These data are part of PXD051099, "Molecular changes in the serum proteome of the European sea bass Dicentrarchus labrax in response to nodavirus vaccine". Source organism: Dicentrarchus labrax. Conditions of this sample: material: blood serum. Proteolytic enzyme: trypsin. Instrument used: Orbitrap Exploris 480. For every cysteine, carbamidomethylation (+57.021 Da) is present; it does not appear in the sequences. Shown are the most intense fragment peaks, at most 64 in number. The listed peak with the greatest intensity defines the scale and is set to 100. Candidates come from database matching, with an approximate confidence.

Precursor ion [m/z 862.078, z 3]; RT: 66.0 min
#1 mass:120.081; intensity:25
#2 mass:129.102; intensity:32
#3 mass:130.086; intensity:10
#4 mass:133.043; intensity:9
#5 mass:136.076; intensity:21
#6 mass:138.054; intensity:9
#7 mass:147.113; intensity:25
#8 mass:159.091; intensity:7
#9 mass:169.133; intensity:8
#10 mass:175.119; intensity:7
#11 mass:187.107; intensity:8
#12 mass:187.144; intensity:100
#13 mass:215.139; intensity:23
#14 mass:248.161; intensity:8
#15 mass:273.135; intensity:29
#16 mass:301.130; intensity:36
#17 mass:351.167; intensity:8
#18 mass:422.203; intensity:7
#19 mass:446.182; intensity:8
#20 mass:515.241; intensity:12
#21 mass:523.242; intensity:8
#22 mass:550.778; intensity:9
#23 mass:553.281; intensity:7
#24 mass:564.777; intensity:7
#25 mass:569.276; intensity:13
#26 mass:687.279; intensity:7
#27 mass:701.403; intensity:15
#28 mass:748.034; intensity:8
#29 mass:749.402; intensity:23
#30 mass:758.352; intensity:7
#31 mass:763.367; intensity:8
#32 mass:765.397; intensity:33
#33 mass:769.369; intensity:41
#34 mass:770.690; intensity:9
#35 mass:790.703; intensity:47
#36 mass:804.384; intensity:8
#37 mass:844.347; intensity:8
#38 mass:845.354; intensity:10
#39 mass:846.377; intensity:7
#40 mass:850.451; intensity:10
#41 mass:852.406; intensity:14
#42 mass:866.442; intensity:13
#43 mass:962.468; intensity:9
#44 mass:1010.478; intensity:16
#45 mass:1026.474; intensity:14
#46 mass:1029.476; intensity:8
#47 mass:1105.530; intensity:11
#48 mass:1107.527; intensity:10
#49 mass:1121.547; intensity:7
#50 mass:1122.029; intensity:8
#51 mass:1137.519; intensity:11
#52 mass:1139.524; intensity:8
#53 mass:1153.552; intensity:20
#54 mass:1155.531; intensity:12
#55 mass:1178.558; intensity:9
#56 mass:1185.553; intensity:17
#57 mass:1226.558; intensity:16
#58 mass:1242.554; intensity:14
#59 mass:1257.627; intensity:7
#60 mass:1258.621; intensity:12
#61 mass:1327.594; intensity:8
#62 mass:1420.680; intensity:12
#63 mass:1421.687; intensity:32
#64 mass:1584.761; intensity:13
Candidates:
  TIPPMVM[Oxidation]DKVDVSECTPVFAGM[Oxidation]K | tentative, 45%
  TIPPM[Oxidation]VMDKVDVSECTPVFAGM[Oxidation]K | tentative, 40%
Source protein: Vitellogenin domain-containing protein (apobb.1, A0A8C4GX89)
Location: 924-946
Fragment ions (first sequence):
187.14,a2
790.70,y21^3
765.40,y7
129.10,y1-H2O
120.08,imm(F)
147.11,y1
215.14,b2
1153.55,y21-CH4SO^2
1185.55,y21^2
701.40,y7-CH4SO
1026.47,y9
1242.55,y11
569.28,y5
866.44,y8
1155.53,y10
1137.52,y10-H2O
130.09,y1-NH3
133.04,imm(C(cam))
1178.56,y11-CH4SO
351.17,y3
758.35,y20^3
422.20,y4